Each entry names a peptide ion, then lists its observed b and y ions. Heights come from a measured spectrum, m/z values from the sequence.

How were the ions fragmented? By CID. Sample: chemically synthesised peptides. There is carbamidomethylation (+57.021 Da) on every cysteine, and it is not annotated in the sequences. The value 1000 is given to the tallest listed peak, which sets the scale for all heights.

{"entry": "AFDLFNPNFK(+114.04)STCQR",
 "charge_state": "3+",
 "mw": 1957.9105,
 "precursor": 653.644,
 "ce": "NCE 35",
 "MZ": [219.113, 334.140, 447.224, 463.208, 520.751, 564.256, 577.772, 594.292, 626.299, 683.320, 698.338, 708.335, 748.862, 756.854, 813.396, 870.910, 893.426, 919.431, 944.444, 1066.499],
 "rel": [80, 240, 190, 50, 50, 40, 40, 110, 520, 460, 10, 80, 20, 530, 210, 1000, 20, 20, 20, 10],
 "assignment": ["b2", "b3", "b4", "y3", "y7^2", "y4", "y8^2", "b5", "y9^2", "y10^2", "b11^2", "b6", "b12^2", "y11^2", "y12^2", "y13^2", "y6", "b8", "y14^2", "b9"]}

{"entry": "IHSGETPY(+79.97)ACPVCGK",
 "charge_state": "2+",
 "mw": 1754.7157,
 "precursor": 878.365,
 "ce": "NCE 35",
 "MZ": [251.150, 338.182, 361.677, 364.165, 395.204, 396.181, 463.233, 517.695, 524.246, 560.286, 566.222, 598.726, 616.746, 625.294, 647.252, 681.267, 696.786, 720.317, 722.347, 753.294, 791.354, 821.823, 965.376, 1034.384, 1036.414, 1131.436, 1196.444, 1232.484, 1361.527, 1392.565, 1418.548, 1505.580, 1552.596, 1609.617],
 "rel": [150, 100, 10, 130, 10, 20, 40, 40, 180, 410, 80, 20, 80, 280, 30, 40, 50, 200, 20, 710, 130, 300, 90, 40, 60, 1000, 300, 400, 10, 240, 210, 570, 40, 50],
 "assignment": ["b2", "b3", "b7^2", "y3", "b4", "y7^2", "y4", "y8^2", "b5", "y5", "y9^2", "b10^2", "y10^2", "b6", "b11^2", "y11^2", "b12^2", "y6", "b7", "y13^2", "y7", "y14^2", "b8", "y8", "b9", "y9", "b10", "y10", "y11", "b12", "y12", "y13", "b13", "b14"]}

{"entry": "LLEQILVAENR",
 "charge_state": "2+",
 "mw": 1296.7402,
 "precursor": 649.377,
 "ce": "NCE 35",
 "MZ": [227.175, 289.162, 356.218, 418.204, 484.277, 489.242, 536.293, 588.310, 592.835, 597.361, 701.394, 710.445, 809.513, 814.478, 880.550, 942.537, 1009.593, 1071.579, 1123.636],
 "rel": [60, 140, 60, 400, 130, 1000, 140, 620, 30, 420, 720, 350, 580, 170, 280, 130, 140, 140, 30],
 "assignment": ["b2", "y2", "b3", "y3", "b4", "y4", "y9^2", "y5", "y10^2", "b5", "y6", "b6", "b7", "y7", "b8", "y8", "b9", "y9", "b10"]}

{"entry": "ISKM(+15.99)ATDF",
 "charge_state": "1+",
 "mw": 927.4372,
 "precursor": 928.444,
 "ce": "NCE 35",
 "MZ": [329.218, 382.161, 476.254, 547.291, 600.233, 648.339, 728.328, 763.365, 815.360],
 "rel": [60, 30, 110, 180, 150, 310, 280, 1000, 70],
 "assignment": ["b3", "y3", "b4", "b5", "y5", "b6", "y6", "b7", "y7"]}

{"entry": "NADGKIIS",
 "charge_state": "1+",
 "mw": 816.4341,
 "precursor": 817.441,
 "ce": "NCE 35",
 "MZ": [301.114, 358.136, 486.231, 517.334, 599.315, 632.361, 703.398, 712.399],
 "rel": [30, 30, 210, 100, 690, 50, 20, 1000],
 "assignment": ["b3", "b4", "b5", "y5", "b6", "y6", "y7", "b7"]}

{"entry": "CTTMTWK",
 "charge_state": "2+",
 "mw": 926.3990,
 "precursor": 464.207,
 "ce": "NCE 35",
 "MZ": [147.113, 262.086, 333.192, 363.133, 434.240, 494.174, 565.280, 595.221, 666.328, 767.376, 781.301],
 "rel": [50, 260, 230, 50, 290, 20, 180, 30, 1000, 90, 20],
 "assignment": ["y1", "b2", "y2", "b3", "y3", "b4", "y4", "b5", "y5", "y6", "b6"]}

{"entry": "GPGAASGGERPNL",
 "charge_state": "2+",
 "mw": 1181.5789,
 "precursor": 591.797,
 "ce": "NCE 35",
 "MZ": [212.103, 283.140, 343.198, 354.177, 371.696, 415.212, 420.702, 441.209, 450.730, 469.228, 486.249, 498.231, 499.299, 514.760, 526.249, 555.252, 563.286, 628.341, 684.295, 685.363, 742.384, 829.416, 840.396, 900.453, 937.449, 971.490, 1028.512],
 "rel": [61, 288, 167, 242, 30, 30, 30, 121, 91, 91, 45, 121, 182, 45, 424, 91, 455, 106, 61, 258, 667, 1000, 318, 788, 15, 61, 91],
 "assignment": ["b3", "b4", "y3", "b5", "y7^2", "y8^2", "b10^2", "b6", "y9^2", "b11^2", "y10^2", "b7", "y4", "y11^2", "b12^2", "b8", "y12^2", "y5", "b9", "y6", "y7", "y8", "b10", "y9", "b11", "y10", "y11"]}

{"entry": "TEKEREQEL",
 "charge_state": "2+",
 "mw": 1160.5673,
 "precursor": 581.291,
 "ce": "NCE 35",
 "MZ": [231.098, 244.621, 387.193, 389.203, 402.198, 451.222, 466.246, 488.235, 515.744, 518.246, 530.767, 644.336, 674.347, 773.379, 803.389, 901.437, 931.484, 1030.480],
 "rel": [120, 30, 50, 20, 10, 70, 1000, 110, 620, 20, 130, 50, 150, 120, 240, 160, 320, 10],
 "assignment": ["b2", "b4^2", "b6^2", "y3", "y6^2", "b7^2", "y7^2", "b4", "b8^2", "y4", "y8^2", "b5", "y5", "b6", "y6", "b7", "y7", "b8"]}

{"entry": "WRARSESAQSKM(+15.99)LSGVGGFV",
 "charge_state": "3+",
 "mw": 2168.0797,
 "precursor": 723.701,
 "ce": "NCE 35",
 "MZ": [265.155, 393.704, 535.287, 536.768, 570.326, 580.284, 622.320, 644.331, 648.834, 657.358, 692.350, 774.391, 817.907, 846.418, 882.439, 895.952, 924.463, 944.470, 952.973, 1026.508],
 "rel": [83, 167, 83, 667, 167, 333, 250, 750, 167, 750, 83, 584, 167, 333, 417, 1000, 333, 83, 917, 333],
 "assignment": ["y2", "b6^2", "y6", "b9^2", "b4", "b10^2", "y7", "b11^2", "y13^2", "b5", "y14^2", "b13^2", "b14^2", "b15^2", "y9", "b16^2", "b17^2", "b8", "b18^2", "b19^2"]}

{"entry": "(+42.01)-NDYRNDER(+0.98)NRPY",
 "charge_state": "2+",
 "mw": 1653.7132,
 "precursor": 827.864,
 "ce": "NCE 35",
 "MZ": [272.088, 279.134, 418.206, 435.235, 532.741, 549.278, 553.729, 591.252, 610.792, 688.801, 692.324, 705.295, 706.363, 737.327, 749.837, 820.322, 835.406, 949.365, 950.433, 1064.476],
 "rel": [20, 100, 20, 170, 240, 270, 20, 30, 30, 190, 1000, 10, 90, 20, 30, 380, 80, 150, 40, 100],
 "assignment": ["b2", "y2", "y6^2", "y3", "y8^2", "y4", "b8^2", "b4", "y9^2", "b10^2", "y10^2", "b5", "y5", "b11^2", "y11^2", "b6", "y6", "b7", "y7", "y8"]}

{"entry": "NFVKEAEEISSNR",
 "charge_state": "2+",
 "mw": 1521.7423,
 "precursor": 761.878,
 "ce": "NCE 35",
 "MZ": [262.119, 289.162, 376.194, 417.701, 463.226, 474.227, 489.282, 530.769, 574.285, 576.310, 581.789, 617.801, 618.325, 631.323, 674.823, 689.362, 704.857, 705.353, 818.404, 834.395, 905.432, 947.447, 1034.475, 1060.531, 1147.563, 1234.595, 1348.638],
 "rel": [10, 40, 180, 20, 1000, 30, 490, 20, 20, 360, 60, 50, 180, 60, 60, 160, 440, 500, 190, 320, 650, 150, 790, 480, 150, 20, 40],
 "assignment": ["b2", "y2", "y3", "y7^2", "y4", "b8^2", "b4", "b9^2", "b10^2", "y5", "y10^2", "b11^2", "b5", "y11^2", "b12^2", "b6", "y12^2", "y6", "b7", "y7", "y8", "b8", "y9", "b9", "b10", "b11", "b12"]}

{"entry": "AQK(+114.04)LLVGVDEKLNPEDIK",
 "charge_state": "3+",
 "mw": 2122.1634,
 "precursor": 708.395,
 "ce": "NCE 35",
 "MZ": [200.103, 252.637, 260.197, 301.163, 358.185, 375.224, 384.242, 412.753, 414.727, 442.241, 462.287, 478.774, 504.266, 519.801, 543.295, 555.325, 584.322, 600.809, 601.319, 648.370, 650.343, 668.409, 678.854, 715.362, 728.388, 761.933, 767.477, 784.930, 810.459, 824.499, 828.446, 841.472, 874.981, 923.567, 932.494, 962.541, 989.036, 1026.570, 1038.594, 1085.584, 1167.637, 1200.611, 1295.732, 1299.679, 1356.701, 1408.816, 1522.859],
 "rel": [10, 10, 420, 20, 90, 70, 20, 20, 90, 300, 100, 110, 50, 90, 230, 170, 40, 170, 510, 40, 160, 240, 1000, 120, 470, 700, 280, 410, 40, 70, 290, 750, 140, 340, 600, 960, 230, 30, 110, 90, 60, 80, 20, 10, 20, 30, 30],
 "assignment": ["b2", "y4^2", "y2", "y5^2", "y6^2", "y3", "b6^2", "b7^2", "y7^2", "b3", "b8^2", "y8^2", "y4", "b9^2", "y9^2", "b4", "b10^2", "y10^2", "y5", "b11^2", "y11^2", "b5", "y12^2", "y6", "y13^2", "b13^2", "b6", "y14^2", "b14^2", "b7", "y7", "y15^2", "b15^2", "b8", "b16^2", "y16^2", "b17^2", "y17^2", "b9", "y9", "b10", "y10", "b11", "y11", "y12", "b12", "b13"]}

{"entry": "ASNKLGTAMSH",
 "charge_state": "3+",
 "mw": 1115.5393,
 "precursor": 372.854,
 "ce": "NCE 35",
 "MZ": [156.077, 159.076, 187.578, 201.111, 223.097, 243.109, 257.653, 273.119, 286.164, 302.131, 336.687, 358.673, 374.149, 401.214, 422.721, 437.726, 445.186, 479.742, 514.298, 523.258, 546.234, 571.320, 603.255, 672.367, 716.340],
 "rel": [67, 337, 34, 45, 67, 157, 22, 90, 45, 45, 135, 67, 11, 67, 101, 34, 596, 1000, 730, 562, 45, 56, 67, 34, 22],
 "assignment": ["y1", "b2", "y3^2", "b4^2", "y4^2", "y2", "b5^2", "b3", "b6^2", "y6^2", "b7^2", "y7^2", "y3", "b4", "y8^2", "b9^2", "y4", "y9^2", "b5", "y10^2", "y5", "b6", "y6", "b7", "y7"]}

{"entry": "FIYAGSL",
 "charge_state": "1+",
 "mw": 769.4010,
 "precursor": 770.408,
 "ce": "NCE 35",
 "MZ": [261.160, 276.155, 347.193, 424.223, 495.260, 510.256, 552.282, 623.340, 639.314],
 "rel": [60, 30, 80, 290, 350, 880, 450, 10, 1000],
 "assignment": ["b2", "y3", "y4", "b3", "b4", "y5", "b5", "y6", "b6"]}